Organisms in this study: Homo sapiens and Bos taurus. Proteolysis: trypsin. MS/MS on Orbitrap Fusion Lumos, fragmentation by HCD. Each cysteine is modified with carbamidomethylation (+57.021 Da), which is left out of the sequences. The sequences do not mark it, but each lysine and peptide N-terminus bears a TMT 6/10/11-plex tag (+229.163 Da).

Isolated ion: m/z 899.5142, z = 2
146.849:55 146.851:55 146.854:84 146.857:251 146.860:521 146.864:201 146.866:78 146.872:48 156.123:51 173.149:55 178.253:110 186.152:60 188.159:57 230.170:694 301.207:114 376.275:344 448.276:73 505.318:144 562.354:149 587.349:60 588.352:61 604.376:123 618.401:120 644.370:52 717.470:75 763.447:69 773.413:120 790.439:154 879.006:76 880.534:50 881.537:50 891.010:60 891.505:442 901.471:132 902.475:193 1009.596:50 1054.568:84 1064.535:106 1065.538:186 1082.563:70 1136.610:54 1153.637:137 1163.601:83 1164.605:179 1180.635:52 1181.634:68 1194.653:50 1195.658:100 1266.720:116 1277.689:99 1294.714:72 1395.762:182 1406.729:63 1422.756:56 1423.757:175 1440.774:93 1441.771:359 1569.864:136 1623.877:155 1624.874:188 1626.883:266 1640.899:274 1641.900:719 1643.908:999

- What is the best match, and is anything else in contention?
  AFRGEQYVLEK [firm, 99%]

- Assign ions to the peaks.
  230.170 [tag ion]; 301.207 [b1]; 376.275 [y1]; 448.276 [b2]; 505.318 [y2]; 587.349 [b3-17]; 604.376 [b3]; 618.401 [y3]; 644.370 [b4-17]; 717.470 [y4]; 773.413 [b5-17]; 790.439 [b5]; 880.534 [y5]; 881.537 [y5 isotope]; 891.010 [prec-17^2]; 901.471 [b6-17]; 1064.535 [b7-17]; 1163.601 [b8-17]; 1180.635 [b8]; 1181.634 [b8 isotope]; 1194.653 [y8]; 1422.756 [b10]

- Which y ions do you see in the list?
  y1, y2, y3, y4, y5 and y8.

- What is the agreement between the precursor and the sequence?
  With a calculated m/z of 899.5168, the error comes to -2.9 ppm.

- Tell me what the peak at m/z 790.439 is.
  m/z 790.439 is identified as b5, representing the first 5 residues (AFRGE), charge 1+.